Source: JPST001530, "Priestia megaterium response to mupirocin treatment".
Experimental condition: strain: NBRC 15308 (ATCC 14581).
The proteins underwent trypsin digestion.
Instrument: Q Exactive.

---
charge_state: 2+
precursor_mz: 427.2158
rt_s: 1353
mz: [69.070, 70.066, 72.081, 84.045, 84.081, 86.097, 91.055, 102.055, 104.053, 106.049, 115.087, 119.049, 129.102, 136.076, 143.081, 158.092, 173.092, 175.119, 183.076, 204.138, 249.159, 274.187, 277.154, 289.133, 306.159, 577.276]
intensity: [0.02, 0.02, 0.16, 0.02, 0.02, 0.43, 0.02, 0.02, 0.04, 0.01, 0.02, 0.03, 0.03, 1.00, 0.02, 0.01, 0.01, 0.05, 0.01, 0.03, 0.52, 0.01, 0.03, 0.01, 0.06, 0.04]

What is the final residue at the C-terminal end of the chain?
R = arginine.

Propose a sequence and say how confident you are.
YIAAEMR - 0.90

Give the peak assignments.
immonium E-H2O 84.045, immonium L/I 86.097, immonium E 102.055, immonium M 104.053, internal-AA-CO 115.087, immonium Y 136.076, internal-AA 143.081, y1-NH3 158.092, y1 175.119, a2 249.159, b2 277.154, y2-NH3 289.133, y2 306.159, y5 577.276